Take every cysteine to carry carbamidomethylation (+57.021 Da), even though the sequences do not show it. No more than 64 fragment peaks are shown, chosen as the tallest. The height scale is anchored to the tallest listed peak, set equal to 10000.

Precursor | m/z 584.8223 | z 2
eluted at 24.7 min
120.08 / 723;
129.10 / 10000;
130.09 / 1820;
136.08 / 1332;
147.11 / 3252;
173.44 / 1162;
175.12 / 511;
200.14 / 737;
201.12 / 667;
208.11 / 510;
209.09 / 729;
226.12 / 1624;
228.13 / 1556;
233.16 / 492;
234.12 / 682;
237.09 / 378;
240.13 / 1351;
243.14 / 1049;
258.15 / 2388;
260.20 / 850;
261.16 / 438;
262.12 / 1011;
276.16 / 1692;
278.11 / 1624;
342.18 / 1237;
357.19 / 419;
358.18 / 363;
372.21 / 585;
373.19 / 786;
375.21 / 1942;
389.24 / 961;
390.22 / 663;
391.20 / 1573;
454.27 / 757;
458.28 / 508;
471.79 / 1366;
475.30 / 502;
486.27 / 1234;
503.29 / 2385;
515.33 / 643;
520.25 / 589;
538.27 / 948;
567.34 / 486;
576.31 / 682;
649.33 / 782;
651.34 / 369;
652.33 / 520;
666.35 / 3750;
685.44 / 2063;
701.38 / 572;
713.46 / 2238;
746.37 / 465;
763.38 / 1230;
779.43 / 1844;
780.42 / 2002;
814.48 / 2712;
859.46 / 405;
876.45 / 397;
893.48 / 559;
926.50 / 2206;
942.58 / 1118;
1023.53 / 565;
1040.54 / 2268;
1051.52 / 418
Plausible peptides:
- KNFIYNIEK: high
Molecular formula: C55H85N13O15
Mass error: +1.1 ppm
Protein: Uncharacterized protein (HMPREF0397_0003, D5R9W8)
Residues: 81-89
Residues whose order the peaks leave open: none
Identified fragments: 147.11 -> y1 | 276.16 -> y2 | 389.24 -> y3 | 779.43 -> y6 | 926.50 -> y7 | 1040.54 -> y8 | 243.14 -> b2 | 390.22 -> b3 | 503.29 -> b4 | 666.35 -> b5 | 780.42 -> b6 | 893.48 -> b7 | 129.10 -> y1-H2O | 130.09 -> y1-NH3 | 258.15 -> y2-H2O | 1023.53 -> y8-NH3 | 226.12 -> b2-NH3 | 372.21 -> b3-H2O | 373.19 -> b3-NH3 | 486.27 -> b4-NH3 | 649.33 -> b5-NH3 | 763.38 -> b6-NH3 | 876.45 -> b7-NH3 | 475.30 -> a4 | 576.31 -> prec-NH3++ | 200.14 -> int(NI-CO) | 228.13 -> int(NI) | 233.16 -> int(FI-CO) | 234.12 -> int(NF-CO) | 261.16 -> int(FI) | 262.12 -> int(NF) | 278.11 -> int(YN) | 375.21 -> int(NFI) | 391.20 -> int(IYN) | 538.27 -> int(NFIY) | 120.08 -> immonium F | 136.08 -> immonium Y

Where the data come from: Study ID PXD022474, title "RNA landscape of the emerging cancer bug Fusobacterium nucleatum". The sample material stems from Fusobacterium nucleatum subsp. nucleatum ATCC 23726. The sample: strain: ATCC 23726. Enzymatic digestion was performed using trypsin. The instrument was Orbitrap Fusion, and the fragmentation method was HCD.